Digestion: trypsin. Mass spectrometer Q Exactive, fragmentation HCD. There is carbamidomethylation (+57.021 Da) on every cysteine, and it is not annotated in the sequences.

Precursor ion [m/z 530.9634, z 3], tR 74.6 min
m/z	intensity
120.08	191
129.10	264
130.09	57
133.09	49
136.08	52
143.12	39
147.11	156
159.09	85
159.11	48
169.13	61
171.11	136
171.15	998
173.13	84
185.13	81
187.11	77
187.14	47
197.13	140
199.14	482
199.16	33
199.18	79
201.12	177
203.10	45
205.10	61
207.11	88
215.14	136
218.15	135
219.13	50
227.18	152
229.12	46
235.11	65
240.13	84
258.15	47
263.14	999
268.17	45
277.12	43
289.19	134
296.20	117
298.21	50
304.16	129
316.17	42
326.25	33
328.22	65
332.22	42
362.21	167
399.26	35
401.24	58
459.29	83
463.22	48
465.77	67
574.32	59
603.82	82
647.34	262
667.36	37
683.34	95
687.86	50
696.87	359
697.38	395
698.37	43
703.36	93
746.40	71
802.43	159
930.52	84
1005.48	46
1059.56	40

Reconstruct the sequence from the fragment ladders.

The precursor ion (m/z 530.9634, charge 3+) has a neutral mass of 1589.868 Da.

Series: y; read from: C-terminus; start: water plus a proton (19.018):
y1 147.11: +128.09 = K
y2 218.15: +71.04 = A
y3 289.19: +71.04 = A
y5 459.29: +170.10 = tentatively A + V, or G + L/I, order unknown
y6 574.32: +115.03 = D
y7 703.36: +129.04 = E
y8 802.43: +99.07 = V
y9 930.52: +128.09 = K
y10 1059.56: +129.04 = E
Intact peptide (MH+) less the final y ion: 531.32 = a stretch that the mass alone does not identify

We read the b series from the N-terminus, starting from a proton (1.007):
b2 199.14: +198.13 = tentatively V + V
b3 298.21: +99.07 = V

Given the precursor mass, the b ion at 298.21 and the y ion at 1059.56 break bonds that are 234.11 apart: tentatively A + Y, or F + S, or H + P, order unknown

So far the sequence reads <198.13>V<234.11>EKVED<170.10>AAK, with masses in place of the unread parts.

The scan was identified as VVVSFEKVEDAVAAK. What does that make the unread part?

- VV: calculated 198.137, observed 198.13
- SF: calculated 234.100, observed 234.11
- AV: calculated 170.106, observed 170.10
Calculated mass 1589.866 Da; observed 1589.868 Da.

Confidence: high, 99%
Matched peaks: Imm-F at 120.08 | y1-H2O at 129.10 | y1-NH3 at 130.09 | int AV-CO at 143.12 | y1 at 147.11 | int VS-CO at 159.11 | int AV at 171.11 | a2 at 171.15 | int VS at 187.11 | b2 at 199.14 | y2-NH3 at 201.12 | int SF-CO at 207.11 | y2 at 218.15 | int VE at 229.12 | int SF at 235.11 | int EK-H2O at 240.13 | int EK at 258.15 | int FE at 277.12 | y3 at 289.19 | b3 at 298.21 | y5 at 459.29 | y9^2+ at 465.77 | y6 at 574.32 | y11^2+ at 603.82 | y12^2+ at 647.34 | y13-H2O^2+ at 687.86 | y13^2+ at 696.87 | y13^2+ iso1 at 697.38 | y7 at 703.36 | y14^2+ at 746.40 | y8 at 802.43 | y9 at 930.52 | y10 at 1059.56